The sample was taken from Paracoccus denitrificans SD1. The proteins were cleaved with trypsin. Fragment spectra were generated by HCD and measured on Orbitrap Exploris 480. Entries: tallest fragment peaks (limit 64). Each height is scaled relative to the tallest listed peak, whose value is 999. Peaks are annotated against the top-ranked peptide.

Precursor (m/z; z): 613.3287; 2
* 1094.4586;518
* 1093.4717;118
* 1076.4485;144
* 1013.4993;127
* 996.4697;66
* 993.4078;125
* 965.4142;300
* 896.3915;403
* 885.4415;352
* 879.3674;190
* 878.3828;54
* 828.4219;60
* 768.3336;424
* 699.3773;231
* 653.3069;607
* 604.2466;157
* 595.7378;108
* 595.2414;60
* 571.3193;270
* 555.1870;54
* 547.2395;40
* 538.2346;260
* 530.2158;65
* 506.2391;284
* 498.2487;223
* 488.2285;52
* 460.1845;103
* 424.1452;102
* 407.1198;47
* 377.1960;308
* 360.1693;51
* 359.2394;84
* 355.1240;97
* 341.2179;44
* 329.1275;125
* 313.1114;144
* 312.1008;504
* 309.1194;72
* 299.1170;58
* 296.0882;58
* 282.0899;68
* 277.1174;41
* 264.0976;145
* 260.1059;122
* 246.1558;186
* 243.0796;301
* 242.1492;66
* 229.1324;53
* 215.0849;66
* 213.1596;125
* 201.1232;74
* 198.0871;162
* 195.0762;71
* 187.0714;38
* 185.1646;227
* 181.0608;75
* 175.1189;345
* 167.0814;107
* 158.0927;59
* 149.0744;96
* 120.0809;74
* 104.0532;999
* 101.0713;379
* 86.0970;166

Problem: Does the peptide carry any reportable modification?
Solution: No, there is none to report.

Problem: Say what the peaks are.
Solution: 175.12 y1+ +R; 359.24 y3+ +AL; 571.32 y5+ +PD; 699.38 y7+ +GA; 828.42 y8+ +E; 885.44 y9+ +G; 1013.50 y10+ +Q; 213.16 b2+ +VL; 341.22 b3+ +Q; 158.09 y1-NH3+; 996.47 y10-NH3+; 498.25 y10-H2O++; 185.16 a2+; 86.10 imm L/I; 101.07 imm Q

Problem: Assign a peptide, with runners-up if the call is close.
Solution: VLQGEGAPDALR, 0.99

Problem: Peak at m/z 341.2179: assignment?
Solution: Ion b3+ is the peak at m/z 341.2179: the first 3 residues (VLQ), charge 1+.

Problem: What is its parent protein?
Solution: Signal recognition particle protein (ffh, A1B8V0), residues 85 to 96.